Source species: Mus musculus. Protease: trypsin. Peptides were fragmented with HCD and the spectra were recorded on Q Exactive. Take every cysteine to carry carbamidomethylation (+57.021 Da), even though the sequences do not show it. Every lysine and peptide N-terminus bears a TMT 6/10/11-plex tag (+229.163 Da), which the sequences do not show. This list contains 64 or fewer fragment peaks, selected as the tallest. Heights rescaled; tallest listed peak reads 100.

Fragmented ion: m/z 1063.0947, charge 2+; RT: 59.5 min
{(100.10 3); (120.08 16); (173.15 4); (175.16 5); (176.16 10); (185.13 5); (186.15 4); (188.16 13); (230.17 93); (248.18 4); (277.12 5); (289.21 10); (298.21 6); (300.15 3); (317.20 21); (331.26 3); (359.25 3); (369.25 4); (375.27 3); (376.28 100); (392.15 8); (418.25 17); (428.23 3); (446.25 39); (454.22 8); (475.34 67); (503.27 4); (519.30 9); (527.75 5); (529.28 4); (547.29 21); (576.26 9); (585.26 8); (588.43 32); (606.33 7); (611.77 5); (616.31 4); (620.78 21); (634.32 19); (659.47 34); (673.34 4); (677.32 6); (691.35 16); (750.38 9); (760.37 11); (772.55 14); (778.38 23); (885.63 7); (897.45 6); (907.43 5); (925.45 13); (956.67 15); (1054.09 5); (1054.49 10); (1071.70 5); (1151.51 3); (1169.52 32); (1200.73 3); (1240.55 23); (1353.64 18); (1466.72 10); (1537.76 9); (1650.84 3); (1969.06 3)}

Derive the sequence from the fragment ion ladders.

Taking the precursor at m/z 1063.0947 with its charge of 2+, we get a neutral mass of 2124.175 Da.

Stepping through the y ions from the C-terminus, beginning from water plus a proton (19.018):
y1 376.28: +357.26 = K(+229.16)
y2 475.34: +99.06 = V
y3 588.43: +113.09 = L/I
y4 659.47: +71.04 = A
y5 772.55: +113.08 = L/I
y6 885.63: +113.08 = L/I
y7 956.67: +71.04 = A
y8 1071.70: +115.03 = D
y9 1200.73: +129.03 = E
Delta (MH+ - last y): 924.45 = a stretch of undetermined residues

Take a proton (1.007) as the start and read the b series from the N-terminus:
b1 317.20: +316.19 = S with the terminal +229.16
b2 446.25: +129.05 = E
b3 547.29: +101.04 = T
b4 634.32: +87.03 = S
b5 691.35: +57.03 = G
b6 778.38: +87.03 = S
b7 925.45: +147.07 = F
b8 1054.49: +129.04 = E
b9 1169.52: +115.03 = D
b10 1240.55: +71.03 = A
b11 1353.64: +113.09 = L/I
b12 1466.72: +113.08 = L/I
b13 1537.76: +71.04 = A
b14 1650.84: +113.08 = L/I
Last b ion to whole peptide (MH+, less water): 456.33 = tentatively K(+229.16) + V, order unknown

Spectrum assigned to SETSGSFEDALLAIVK (calc. 2124.172 Da). The ladders do not distinguish L from I.

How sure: 0.99
What each peak is:
* 376.28 = y1
* 230.17 = intact tag
* 475.34 = y2
* 446.25 = b2
* 659.47 = y4
* 588.43 = y3
* 1169.52 = b9
* 1240.55 = b10
* 778.38 = b6
* 547.29 = b3
* 317.20 = b1
* 634.32 = b4
* 1353.64 = b11
* 418.25 = a2
* 691.35 = b5
* 120.08 = F immonium
* 956.67 = y7
* 772.55 = y5
* 925.45 = b7
* 760.37 = b6-H2O
* 289.21 = a1
* 1054.49 = b8
* 1466.72 = b12
* 519.30 = a3
* 1537.76 = b13
* 750.38 = a6
* 392.15 = int FED
* 885.63 = y6
* 606.33 = a4
* 897.45 = a7
* 298.21 = int ALL
* 907.43 = b7-H2O
* 277.12 = int FE
* 1054.09 = precursor-H2O^2
* 1071.70 = y8
* 185.13 = int AL
* 616.31 = b4-H2O
* 673.34 = b5-H2O
* 369.25 = int ALLA
* 529.28 = b3-H2O
* 1200.73 = y9
* 359.25 = y1-NH3
* 1650.84 = b14
* 1151.51 = b9-H2O
* 428.23 = b2-H2O
* 300.15 = int DAL